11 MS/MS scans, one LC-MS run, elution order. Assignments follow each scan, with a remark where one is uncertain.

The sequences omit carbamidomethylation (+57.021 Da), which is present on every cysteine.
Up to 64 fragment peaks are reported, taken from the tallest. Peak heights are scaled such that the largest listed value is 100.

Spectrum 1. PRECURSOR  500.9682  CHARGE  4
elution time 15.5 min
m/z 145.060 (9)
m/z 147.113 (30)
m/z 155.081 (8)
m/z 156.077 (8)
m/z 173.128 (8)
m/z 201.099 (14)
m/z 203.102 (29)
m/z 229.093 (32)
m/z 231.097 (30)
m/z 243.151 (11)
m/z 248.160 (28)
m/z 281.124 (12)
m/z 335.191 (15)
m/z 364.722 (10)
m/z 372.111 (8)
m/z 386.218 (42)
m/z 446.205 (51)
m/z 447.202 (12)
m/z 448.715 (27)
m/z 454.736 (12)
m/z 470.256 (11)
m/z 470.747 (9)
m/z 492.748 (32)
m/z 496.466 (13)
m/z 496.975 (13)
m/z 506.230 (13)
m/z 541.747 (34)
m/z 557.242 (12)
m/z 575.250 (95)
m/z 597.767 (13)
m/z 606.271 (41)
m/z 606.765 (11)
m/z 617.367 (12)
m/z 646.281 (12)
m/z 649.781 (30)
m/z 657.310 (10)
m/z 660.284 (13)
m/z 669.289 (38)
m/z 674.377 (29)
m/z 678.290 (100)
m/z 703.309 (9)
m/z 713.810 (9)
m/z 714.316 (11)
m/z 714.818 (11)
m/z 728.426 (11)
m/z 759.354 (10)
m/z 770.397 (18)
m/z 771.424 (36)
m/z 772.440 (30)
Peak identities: 147.113: y1 +K | 248.160: y2 +T | 335.191: y3 +S | 759.354: y7 | 448.715: y8++ +H | 506.230: y9++ +D | 541.747: y10++ +A | 606.271: y11++ +E | 649.781: y12++ +S | 678.290: y13++ +G | 713.810: y14++ +A | 446.205: b4 | 575.250: b5 +E | 646.281: b6 +A | 703.309: b7 +G | 669.289: y13-H2O++ | 557.242: b5-H2O | 496.466: parent-H2O++++ | 145.060: int(GS) | 714.316: y14++ isotope | 714.818: y14++ 2nd isotope
Candidate sequences:
- KMADEAGSEADHEGTHSTK [almost certain, 99%]
Mods: none
Precursor mass error: -5.2 ppm
Taxon: Homo sapiens
Termini: one end was not made by the enzyme
Order not fixed by the main ion series: K1-D4, E13-H16

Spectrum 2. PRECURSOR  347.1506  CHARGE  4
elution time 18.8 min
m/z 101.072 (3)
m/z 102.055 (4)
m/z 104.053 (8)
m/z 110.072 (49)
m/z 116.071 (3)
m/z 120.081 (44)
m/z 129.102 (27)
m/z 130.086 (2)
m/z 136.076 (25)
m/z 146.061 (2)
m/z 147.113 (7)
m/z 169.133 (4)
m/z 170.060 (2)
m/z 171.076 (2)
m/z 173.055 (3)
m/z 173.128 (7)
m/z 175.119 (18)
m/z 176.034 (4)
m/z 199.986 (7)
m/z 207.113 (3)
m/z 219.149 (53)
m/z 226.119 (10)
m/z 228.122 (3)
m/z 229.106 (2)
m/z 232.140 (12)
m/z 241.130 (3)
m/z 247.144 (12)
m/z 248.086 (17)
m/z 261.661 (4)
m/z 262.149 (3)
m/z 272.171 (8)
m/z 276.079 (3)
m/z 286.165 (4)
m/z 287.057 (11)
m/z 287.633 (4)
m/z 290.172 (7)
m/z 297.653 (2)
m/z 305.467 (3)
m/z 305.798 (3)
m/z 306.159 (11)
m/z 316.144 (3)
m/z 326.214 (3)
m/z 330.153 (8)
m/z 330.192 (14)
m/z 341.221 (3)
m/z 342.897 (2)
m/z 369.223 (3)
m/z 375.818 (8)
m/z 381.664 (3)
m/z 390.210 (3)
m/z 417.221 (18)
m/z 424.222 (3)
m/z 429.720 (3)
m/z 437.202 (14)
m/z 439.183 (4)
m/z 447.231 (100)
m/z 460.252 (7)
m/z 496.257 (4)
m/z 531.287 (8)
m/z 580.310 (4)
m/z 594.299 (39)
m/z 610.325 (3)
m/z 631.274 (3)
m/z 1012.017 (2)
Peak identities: 175.119: y1 +R | 306.159: y2 +M | 437.202: y3 +M | 287.633: y4++ +H | 631.274: y5 +G | 316.144: y5++ | 381.664: y6++ +M | 226.119: b2-H2O | 342.897: parent-NH3++++ | 101.072: immonium Q | 104.053: immonium M | 110.072: immonium H
Candidate sequences:
- DKQHDMGHMMR [highly likely, 95%]
Mods: none
Precursor mass error: -4.7 ppm
Taxon: Homo sapiens
Termini: one end was not made by the enzyme
Order not fixed by the main ion series: D1-D5

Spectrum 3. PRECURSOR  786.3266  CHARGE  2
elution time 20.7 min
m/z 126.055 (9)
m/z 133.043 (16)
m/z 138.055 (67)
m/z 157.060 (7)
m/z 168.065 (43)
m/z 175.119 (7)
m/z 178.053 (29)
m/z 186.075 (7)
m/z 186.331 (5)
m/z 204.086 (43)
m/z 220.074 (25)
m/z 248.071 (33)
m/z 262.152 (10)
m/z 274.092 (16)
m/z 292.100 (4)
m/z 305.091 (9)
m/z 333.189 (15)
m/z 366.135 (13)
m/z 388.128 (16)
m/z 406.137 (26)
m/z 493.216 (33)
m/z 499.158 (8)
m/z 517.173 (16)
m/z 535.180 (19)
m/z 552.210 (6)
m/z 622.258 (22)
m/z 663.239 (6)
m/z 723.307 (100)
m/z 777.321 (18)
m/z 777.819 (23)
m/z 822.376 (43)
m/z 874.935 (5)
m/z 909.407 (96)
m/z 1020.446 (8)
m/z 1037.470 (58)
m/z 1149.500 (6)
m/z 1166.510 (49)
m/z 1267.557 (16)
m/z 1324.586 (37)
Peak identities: 175.119: y1 +R | 262.152: y2 +S | 333.189: y3 +A | 493.216: y4 +C | 622.258: y5 +E | 723.307: y6 +T | 822.376: y7 +V | 909.407: y8 +S | 1037.470: y9 +Q | 1166.510: y10 +E | 1267.557: y11 +T | 1324.586: y12 +G | 248.071: b2 +CS | 305.091: b3 +G | 406.137: b4 +T | 535.180: b5 +E | 663.239: b6 +Q | 1020.446: y9-NH3 | 388.128: b4-H2O | 517.173: b5-H2O | 133.043: a1 | 220.074: a2 | 777.321: parent-H2O++ | 777.819: parent-NH3++
Candidate sequences:
- CSGTEQSVTECASR [almost certain, 99%]
Mods: only the fixed ones
Precursor mass error: +2.2 ppm
Taxon: Homo sapiens
Termini: one end was not made by the enzyme
Order not fixed by the main ion series: C1-S2

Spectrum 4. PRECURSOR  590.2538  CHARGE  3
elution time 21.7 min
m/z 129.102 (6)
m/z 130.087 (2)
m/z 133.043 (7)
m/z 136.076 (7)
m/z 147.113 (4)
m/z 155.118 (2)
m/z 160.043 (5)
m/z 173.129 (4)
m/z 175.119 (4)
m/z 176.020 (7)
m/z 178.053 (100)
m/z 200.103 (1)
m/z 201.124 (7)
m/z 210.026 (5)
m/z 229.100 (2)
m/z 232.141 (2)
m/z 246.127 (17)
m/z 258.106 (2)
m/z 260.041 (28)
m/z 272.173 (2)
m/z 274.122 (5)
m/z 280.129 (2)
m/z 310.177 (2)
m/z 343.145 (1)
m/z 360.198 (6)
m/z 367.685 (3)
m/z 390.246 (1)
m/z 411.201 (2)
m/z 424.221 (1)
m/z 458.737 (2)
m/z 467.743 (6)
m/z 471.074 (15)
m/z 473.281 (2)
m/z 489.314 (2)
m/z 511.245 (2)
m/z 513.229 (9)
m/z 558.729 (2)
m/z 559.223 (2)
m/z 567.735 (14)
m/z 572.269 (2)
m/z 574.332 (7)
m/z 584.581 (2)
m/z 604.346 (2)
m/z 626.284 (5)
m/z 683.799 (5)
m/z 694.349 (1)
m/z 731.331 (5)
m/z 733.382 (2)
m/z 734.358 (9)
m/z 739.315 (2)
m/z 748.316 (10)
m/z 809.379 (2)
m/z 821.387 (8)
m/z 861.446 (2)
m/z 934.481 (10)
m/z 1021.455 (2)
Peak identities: 175.119: y1 +R | 390.246: y3 +SK | 489.314: y4 +V | 604.346: y5 +D | 733.382: y6 +E | 861.446: y7 +Q | 511.245: y8++ +C | 626.284: y10++ +TE | 683.799: y11++ +D | 748.316: y12++ +E | 274.122: b2 +CL | 739.315: y12-H2O++ | 133.043: a1 | 246.127: a2 | 584.581: parent-NH3+++
Candidate sequences:
- CLEDTECQEDVSKR [almost certain, 99%]
Mods: only the fixed ones
Precursor mass error: -0.4 ppm
Taxon: Homo sapiens
Termini: one end was not made by the enzyme
Order not fixed by the main ion series: C1-L2, T5-E6, S12-K13

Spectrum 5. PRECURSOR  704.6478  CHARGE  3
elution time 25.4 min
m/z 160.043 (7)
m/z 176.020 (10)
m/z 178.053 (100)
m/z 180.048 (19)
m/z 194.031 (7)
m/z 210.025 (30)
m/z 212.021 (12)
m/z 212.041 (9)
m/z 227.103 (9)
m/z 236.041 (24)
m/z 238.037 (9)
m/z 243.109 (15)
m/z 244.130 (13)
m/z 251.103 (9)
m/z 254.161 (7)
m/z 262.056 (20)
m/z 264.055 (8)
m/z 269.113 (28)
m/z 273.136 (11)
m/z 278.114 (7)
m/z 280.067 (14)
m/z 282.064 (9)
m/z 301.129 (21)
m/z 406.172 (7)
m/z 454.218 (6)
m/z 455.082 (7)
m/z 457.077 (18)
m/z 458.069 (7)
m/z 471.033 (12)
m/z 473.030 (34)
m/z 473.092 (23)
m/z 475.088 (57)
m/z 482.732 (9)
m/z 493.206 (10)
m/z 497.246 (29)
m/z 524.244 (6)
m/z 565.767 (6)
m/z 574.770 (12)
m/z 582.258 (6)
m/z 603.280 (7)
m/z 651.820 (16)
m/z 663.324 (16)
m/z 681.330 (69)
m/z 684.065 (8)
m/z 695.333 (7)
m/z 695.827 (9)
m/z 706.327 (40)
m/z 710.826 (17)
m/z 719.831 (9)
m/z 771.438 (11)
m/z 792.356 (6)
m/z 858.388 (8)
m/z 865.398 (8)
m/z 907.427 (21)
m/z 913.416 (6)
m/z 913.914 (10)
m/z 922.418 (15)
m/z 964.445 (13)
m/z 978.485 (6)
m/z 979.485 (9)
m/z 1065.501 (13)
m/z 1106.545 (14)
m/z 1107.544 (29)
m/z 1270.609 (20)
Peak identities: 269.113: y2 +YS | 254.161: b2 +RP | 497.246: b5 +GGE | 681.330: b7 +PS | 907.427: b9 +PE | 454.218: b9++ | 964.445: b10 +G | 482.732: b10++ | 1065.501: b11 +T | 719.831: b15++ | 858.388: b17++ +YN | 922.418: b18++ +Q | 251.103: y2-H2O | 493.206: y4-H2O | 663.324: b7-H2O | 524.244: b11-H2O++ | 574.770: b12-H2O++ | 603.280: b13-H2O++ | 710.826: b15-H2O++ | 792.356: b16-H2O++ | 913.416: b18-H2O++ | 913.914: b18-NH3++ | 406.172: int(YNQ)
Candidate sequences:
- RPGGEPSPEGTTGQSYNQYS [highly likely, 90%]
Mods: none
Precursor mass error: +1.1 ppm
Taxon: Homo sapiens
Termini: one end was not made by the enzyme
Order not fixed by the main ion series: R1-P2, G3-E5, P6-S7, P8-E9, T12-S15, Y16-N17, Y19-S20

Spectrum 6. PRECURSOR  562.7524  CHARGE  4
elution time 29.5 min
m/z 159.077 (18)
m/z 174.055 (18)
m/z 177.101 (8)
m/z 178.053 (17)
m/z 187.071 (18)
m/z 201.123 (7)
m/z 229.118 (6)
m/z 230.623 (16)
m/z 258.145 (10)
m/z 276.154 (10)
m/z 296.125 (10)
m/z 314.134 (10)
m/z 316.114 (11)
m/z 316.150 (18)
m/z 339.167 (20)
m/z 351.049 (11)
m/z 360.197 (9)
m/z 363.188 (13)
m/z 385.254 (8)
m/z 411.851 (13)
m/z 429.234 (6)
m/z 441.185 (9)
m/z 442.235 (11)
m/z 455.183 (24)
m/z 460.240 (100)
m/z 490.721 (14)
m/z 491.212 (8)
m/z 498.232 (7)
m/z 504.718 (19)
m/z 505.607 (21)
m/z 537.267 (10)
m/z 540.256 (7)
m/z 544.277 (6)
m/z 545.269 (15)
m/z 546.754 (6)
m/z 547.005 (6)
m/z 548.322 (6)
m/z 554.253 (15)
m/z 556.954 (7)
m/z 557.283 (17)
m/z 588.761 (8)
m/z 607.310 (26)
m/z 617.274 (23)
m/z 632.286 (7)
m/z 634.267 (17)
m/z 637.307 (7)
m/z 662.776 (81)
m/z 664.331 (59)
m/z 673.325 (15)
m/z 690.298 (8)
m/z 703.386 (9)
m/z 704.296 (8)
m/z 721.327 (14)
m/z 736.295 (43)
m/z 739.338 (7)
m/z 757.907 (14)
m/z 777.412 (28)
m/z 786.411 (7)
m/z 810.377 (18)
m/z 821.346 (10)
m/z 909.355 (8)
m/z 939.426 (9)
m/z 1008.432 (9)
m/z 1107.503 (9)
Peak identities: 276.154: y2 +EK | 363.188: y3 +S | 460.240: y4 +P | 230.623: y4++ | 607.310: y5 +F | 664.331: y6 +G | 777.412: y7 +L | 909.355: b8 | 455.183: b8++ | 1008.432: b9 +V | 504.718: b9++ | 1107.503: b10 +V | 554.253: b10++ | 634.267: b11++ +C | 662.776: b12++ +G | 736.295: b13++ +M[Oxidation] | 821.346: b15++ +LG | 258.145: y2-H2O | 442.235: y4-H2O | 546.754: parent-CH4SO++++ | 159.077: int(SA) | 296.125: int(PSE-H2O) | 314.134: int(PSE) | 547.005: parent-CH4SO++++ isotope
Candidate sequences:
- GW[Dioxidation]SAHNSHVVCGM[Oxidation]LGFPSEK [more likely than not, 80%]
- something unlisted [less likely, 20%]

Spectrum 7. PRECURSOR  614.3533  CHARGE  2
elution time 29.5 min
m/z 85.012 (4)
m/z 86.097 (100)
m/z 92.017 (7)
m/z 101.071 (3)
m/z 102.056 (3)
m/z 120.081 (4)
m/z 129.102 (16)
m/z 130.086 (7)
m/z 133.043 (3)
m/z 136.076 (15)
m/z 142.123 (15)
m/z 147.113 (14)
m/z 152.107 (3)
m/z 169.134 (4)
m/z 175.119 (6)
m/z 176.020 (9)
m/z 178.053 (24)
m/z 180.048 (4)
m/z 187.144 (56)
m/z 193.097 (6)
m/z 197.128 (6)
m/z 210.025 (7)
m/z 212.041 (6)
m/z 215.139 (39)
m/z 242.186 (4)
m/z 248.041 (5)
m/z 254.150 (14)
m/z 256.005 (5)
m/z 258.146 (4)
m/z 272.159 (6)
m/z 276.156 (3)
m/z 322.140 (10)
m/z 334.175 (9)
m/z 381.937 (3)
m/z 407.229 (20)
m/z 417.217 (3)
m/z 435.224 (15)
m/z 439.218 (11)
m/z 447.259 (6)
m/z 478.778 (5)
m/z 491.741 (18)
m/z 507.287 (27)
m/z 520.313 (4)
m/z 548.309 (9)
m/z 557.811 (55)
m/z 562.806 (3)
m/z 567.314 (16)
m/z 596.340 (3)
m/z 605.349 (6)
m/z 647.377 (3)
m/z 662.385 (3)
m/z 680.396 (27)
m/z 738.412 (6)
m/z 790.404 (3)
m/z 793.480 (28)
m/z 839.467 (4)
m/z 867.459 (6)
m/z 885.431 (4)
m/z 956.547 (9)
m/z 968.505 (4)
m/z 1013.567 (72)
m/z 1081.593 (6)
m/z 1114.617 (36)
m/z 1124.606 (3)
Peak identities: 147.113: y1 +K | 276.156: y2 +E | 439.218: y3 +Y | 567.314: y4 +K | 680.396: y5 +I | 793.480: y6 +I | 956.547: y7 +Y | 478.778: y7++ | 1013.567: y8 +G | 507.287: y8++ | 1114.617: y9 +T | 557.811: y9++ | 215.139: b2 +IT | 272.159: b3 +G | 435.224: b4 +Y | 548.309: b5 +I | 1081.593: b9 | 129.102: y1-H2O | 130.086: y1-NH3 | 258.146: y2-H2O | 662.385: y5-H2O | 197.128: b2-H2O | 254.150: b3-H2O | 417.217: b4-H2O | 187.144: a2 | 407.229: a4 | 520.313: a5 | 605.349: parent-H2O++ | 242.186: int(IK) | 322.140: int(TGY) | 334.175: int(GYI) | 447.259: int(GYII) | 86.097: immonium L/I | 102.056: immonium E | 136.076: immonium Y
Candidate sequences:
- ITGYIIKYEK [almost certain, 99%]
Mods: none
Precursor mass error: +0.8 ppm
Taxon: Homo sapiens
Order not fixed by the main ion series: none

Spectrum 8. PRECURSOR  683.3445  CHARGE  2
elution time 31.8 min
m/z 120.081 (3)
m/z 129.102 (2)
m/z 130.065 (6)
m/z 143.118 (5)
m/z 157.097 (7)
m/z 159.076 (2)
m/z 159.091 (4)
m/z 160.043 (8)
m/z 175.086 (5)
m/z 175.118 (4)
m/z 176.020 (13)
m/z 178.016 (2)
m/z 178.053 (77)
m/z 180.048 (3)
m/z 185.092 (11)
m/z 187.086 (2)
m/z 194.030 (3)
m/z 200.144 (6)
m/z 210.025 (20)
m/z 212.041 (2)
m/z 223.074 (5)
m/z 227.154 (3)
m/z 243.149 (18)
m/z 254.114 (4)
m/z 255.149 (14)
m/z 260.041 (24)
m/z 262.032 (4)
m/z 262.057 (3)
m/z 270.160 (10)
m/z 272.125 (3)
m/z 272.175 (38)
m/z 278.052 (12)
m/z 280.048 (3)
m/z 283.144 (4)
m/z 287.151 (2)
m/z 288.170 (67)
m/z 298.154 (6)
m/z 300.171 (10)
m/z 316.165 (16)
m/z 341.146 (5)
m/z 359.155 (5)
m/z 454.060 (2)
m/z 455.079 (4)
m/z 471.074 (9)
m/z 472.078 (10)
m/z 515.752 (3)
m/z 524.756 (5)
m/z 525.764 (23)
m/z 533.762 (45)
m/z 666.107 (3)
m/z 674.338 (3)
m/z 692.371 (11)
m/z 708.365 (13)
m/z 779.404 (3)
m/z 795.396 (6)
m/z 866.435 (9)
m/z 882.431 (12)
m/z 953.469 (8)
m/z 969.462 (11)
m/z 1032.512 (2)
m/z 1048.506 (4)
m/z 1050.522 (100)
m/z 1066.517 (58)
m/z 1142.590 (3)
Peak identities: 175.118: y1 +R | 708.365: y6 | 795.396: y7 +S | 882.431: y8 +S | 969.462: y9 +S | 1066.517: y10 +P | 533.762: y10++ | 300.171: b2 +WL | 1048.506: y10-H2O | 524.756: y10-H2O++ | 953.469: b9-H2O | 272.175: a2 | 674.338: parent-H2O++ | 254.114: int(PSS-H2O) | 272.125: int(PSS) | 359.155: int(PSSS) | 159.091: immonium W
Candidate sequences:
- WLPSSSP[Oxidation]VTGYR [more likely than not, 70%]
- something unlisted [less likely, 30%]

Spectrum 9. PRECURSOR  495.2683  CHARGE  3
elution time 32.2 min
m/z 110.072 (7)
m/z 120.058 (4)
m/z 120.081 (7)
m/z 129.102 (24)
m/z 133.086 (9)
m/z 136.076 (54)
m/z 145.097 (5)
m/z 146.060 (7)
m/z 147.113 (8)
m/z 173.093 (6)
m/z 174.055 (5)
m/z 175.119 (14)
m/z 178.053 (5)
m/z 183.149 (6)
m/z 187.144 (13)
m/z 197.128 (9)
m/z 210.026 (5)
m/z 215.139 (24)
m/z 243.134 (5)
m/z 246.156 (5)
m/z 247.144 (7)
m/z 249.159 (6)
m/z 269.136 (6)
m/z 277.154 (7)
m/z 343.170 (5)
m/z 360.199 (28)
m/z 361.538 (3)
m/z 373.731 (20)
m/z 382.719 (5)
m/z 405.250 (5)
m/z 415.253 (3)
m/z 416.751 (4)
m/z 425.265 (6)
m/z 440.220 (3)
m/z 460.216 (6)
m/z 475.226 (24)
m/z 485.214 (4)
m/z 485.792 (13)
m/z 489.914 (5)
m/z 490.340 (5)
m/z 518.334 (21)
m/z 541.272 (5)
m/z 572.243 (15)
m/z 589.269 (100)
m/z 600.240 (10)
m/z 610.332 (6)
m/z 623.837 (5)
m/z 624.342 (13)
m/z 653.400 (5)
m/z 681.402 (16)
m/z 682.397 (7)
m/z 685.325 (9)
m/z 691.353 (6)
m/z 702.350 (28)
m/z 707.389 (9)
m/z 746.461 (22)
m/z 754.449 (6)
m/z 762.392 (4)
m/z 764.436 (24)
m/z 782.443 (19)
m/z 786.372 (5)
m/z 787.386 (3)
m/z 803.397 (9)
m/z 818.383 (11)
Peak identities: 175.119: y1 +R | 246.156: y2 +A | 360.199: y3 +N | 475.226: y4 +D | 589.269: y5 +N | 702.350: y6 +L | 803.397: y7 +T | 405.250: b3 +KIY | 518.334: b4 +L | 681.402: b5 +Y | 782.443: b6 +T | 343.170: y3-NH3 | 572.243: y5-NH3 | 685.325: y6-NH3 | 786.372: y7-NH3 | 764.436: b6-H2O | 382.719: b6-H2O++ | 490.340: a4 | 653.400: a5 | 754.449: a6 | 187.144: int(TL-CO) | 197.128: int(TL-H2O) | 215.139: int(TL) | 249.159: int(IY-CO) | 277.154: int(IY) | 440.220: int(YLY) | 136.076: immonium Y
Candidate sequences:
- KIYLYTLNDNAR [almost certain, 99%]
Mods: none
Precursor mass error: -0.0 ppm
Taxon: Homo sapiens
Termini: one end was not made by the enzyme
Order not fixed by the main ion series: K1-Y3

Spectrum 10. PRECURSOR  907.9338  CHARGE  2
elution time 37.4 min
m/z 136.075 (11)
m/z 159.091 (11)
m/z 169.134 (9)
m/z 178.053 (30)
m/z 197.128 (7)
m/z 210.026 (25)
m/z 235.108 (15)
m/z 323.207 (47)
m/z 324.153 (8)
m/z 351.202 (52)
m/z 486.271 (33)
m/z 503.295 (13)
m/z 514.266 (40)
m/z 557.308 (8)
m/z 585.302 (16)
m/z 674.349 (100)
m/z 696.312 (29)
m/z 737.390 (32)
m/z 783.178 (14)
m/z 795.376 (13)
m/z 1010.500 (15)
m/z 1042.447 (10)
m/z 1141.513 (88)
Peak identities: 324.153: y3 +YAA | 674.349: y7 | 696.312: b8 | 795.376: b9 +V | 1042.447: b11 +SC | 1141.513: b12 +V | 169.134: int(VP-CO) | 197.128: int(VP) | 235.108: int(YA) | 351.202: int(VPGP) | 514.266: int(PGPVY) | 585.302: int(PGPVYA) | 136.075: immonium Y
Candidate sequences:
- CPGGGPAVVSCVPGPVYAA [highly likely, 90%]
Mods: only the fixed ones
Precursor mass error: +2.2 ppm
Taxon: Homo sapiens
Termini: one end was not made by the enzyme
Order not fixed by the main ion series: C1-V8, S10-C11, P13-V16, Y17-A19

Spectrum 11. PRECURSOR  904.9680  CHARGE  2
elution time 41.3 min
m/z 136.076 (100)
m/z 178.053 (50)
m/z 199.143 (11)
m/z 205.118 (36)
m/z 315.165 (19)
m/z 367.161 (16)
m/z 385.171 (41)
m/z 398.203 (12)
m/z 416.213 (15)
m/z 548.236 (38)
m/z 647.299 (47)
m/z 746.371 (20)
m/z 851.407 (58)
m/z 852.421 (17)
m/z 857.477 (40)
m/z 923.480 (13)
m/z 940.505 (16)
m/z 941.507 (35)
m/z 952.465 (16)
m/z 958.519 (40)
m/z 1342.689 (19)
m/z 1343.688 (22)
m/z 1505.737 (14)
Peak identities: 205.118: y2 +VS | 851.407: y8 | 952.465: y9 +T | 315.165: b3 +NSI | 416.213: b4 +T | 857.477: b8 | 958.519: b9 +T | 1342.689: b13 | 1505.737: b14 +Y | 398.203: b4-H2O | 940.505: b9-H2O | 941.507: b9-NH3 | 199.143: int(VV) | 385.171: int(PGTE) | 548.236: int(PGTEY) | 647.299: int(PGTEYV) | 136.076: immonium Y | 1343.688: b13 isotope
Candidate sequences:
- NSITLTNLTPGTEYVVS [highly likely, 90%]
Mods: none
Precursor mass error: +0.6 ppm
Taxon: Homo sapiens
Termini: one end was not made by the enzyme
Order not fixed by the main ion series: N1-I3, L5-L8, P10-E13, V16-S17

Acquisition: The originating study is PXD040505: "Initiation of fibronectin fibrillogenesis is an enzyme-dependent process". In terms of species, the sample is from Homo sapiens. The study asks whether fibronectin fibril formation starts with an enzyme-dependent step before force transmission, namely fibronectin oxidation by lysyl oxidase family members. Mass spectrometry was used to detect oxidation of lysine residues on fibronectin. Protease for the digest: trypsin. The technique used to fragment the peptides was HCD.